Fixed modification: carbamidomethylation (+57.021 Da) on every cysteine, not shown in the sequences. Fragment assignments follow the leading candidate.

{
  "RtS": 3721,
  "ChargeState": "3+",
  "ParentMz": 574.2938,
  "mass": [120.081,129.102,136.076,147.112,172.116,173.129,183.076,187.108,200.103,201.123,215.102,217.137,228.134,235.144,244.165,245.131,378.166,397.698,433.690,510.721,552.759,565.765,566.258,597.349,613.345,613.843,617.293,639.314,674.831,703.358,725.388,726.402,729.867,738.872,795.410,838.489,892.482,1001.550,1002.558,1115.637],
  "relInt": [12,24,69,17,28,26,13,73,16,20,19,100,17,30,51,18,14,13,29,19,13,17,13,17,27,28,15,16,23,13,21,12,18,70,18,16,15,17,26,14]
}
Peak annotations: 147.11 -> y1, 244.17 -> y2, 187.11 -> y3 2+, 703.36 -> y13 2+, 738.87 -> y14 2+, 795.41 -> y15 2+, 245.13 -> b2, 129.10 -> y1-H2O, 725.39 -> y7-NH3, 552.76 -> y10-NH3 2+, 729.87 -> y14-H2O 2+, 217.14 -> a2, 228.13 -> int(QV)
Putative peptide: MIAGQVLDINLAAEPK with a calcium ion in place of two protons (+37.947 Da) (unlocalised)
P(correct): 40%
Other candidates: none of these 60%

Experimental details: Taxon: Homo sapiens. Conditions of this sample: strain: RD cell line; EV-A71 strain H; material: cells; medium: DMEM with 2% FBS; treatment: EV-A71 infection + vehicle (PBS); dose: MOI 0.01; time: 24 h. The proteins underwent trypsin digestion. Recorded with HCD fragmentation (instrument: Q Exactive HF).